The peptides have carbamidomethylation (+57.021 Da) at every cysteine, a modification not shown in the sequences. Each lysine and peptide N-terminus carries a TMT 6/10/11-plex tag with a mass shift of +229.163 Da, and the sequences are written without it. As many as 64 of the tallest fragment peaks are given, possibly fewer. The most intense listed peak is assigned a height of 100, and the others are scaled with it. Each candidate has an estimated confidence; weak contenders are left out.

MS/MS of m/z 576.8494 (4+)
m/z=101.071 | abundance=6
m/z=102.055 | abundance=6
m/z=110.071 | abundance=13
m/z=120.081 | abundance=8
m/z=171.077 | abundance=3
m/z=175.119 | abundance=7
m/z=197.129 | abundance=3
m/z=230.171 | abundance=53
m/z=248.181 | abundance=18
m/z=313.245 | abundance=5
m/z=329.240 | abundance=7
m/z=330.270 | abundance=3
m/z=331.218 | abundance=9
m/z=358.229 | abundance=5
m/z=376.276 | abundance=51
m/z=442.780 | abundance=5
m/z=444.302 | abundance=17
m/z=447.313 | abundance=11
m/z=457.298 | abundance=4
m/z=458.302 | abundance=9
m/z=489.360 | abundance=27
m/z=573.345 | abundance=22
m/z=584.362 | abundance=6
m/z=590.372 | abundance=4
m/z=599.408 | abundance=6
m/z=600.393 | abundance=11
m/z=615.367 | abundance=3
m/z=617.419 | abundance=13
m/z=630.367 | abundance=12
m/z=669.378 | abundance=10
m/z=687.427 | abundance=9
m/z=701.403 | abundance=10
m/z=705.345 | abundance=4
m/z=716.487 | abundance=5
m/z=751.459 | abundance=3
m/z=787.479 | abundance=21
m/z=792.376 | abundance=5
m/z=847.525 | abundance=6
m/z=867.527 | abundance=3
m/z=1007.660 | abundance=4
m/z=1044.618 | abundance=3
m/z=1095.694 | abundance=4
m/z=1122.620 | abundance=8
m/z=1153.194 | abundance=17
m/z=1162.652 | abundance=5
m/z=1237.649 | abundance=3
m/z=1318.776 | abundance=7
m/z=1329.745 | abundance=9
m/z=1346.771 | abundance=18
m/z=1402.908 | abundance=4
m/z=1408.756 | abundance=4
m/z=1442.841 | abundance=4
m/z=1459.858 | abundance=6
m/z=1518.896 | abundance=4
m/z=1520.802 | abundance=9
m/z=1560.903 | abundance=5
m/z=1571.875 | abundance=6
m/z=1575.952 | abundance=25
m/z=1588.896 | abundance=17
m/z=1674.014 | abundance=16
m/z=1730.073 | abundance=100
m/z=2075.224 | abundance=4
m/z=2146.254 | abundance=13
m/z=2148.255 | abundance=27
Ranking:
* TLEQSNSKLEVQIK (prob. 0.99)
Modifications: only the fixed ones
Chemical formula: C93[13C]12H181N22[15N]3O31
Theoretical neutral mass: 2303.3669 Da
Intensity explained: 43%
Backbone bonds with an ion: 11 of 13
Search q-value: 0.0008
Protein match: Keratin, type I cytoskeletal 20 (KRT20, P35900)
Location: 90-103
Species: Homo sapiens
Observed mass: 2303.368 Da
Peak identities: 376.276: y1+; 489.360: y2+; 617.419: y3+; 716.487: y4+; 1402.908: y8+; 331.218: b1+; 444.302: b2+; 573.345: b3+; 701.403: b4+; 1346.771: b8+; 1459.858: b9+; 1588.896: b10+; 599.408: y3-H2O+; 600.393: y3-NH3+; 1329.745: b8-NH3+; 1571.875: b10-NH3+; 1318.776: a8+; 1560.903: a10+; 687.427: int SKLE; 101.071: immonium Q; 102.055: immonium E; 230.171: tag ion

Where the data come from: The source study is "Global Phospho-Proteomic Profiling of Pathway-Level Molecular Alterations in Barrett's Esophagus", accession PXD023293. Biological source: Homo sapiens. Sample conditions: material: esophageal biopsy; multiplexed: Barrett's esophagus, paired adjacent normal and non-Barrett's control biopsies. Proteins were subjected to digestion with trypsin. The experiment used Q Exactive HF-X as its mass spectrometer. The peak lists were processed by MaxQuant, which moves fragments of known charge to their 1+ m/z.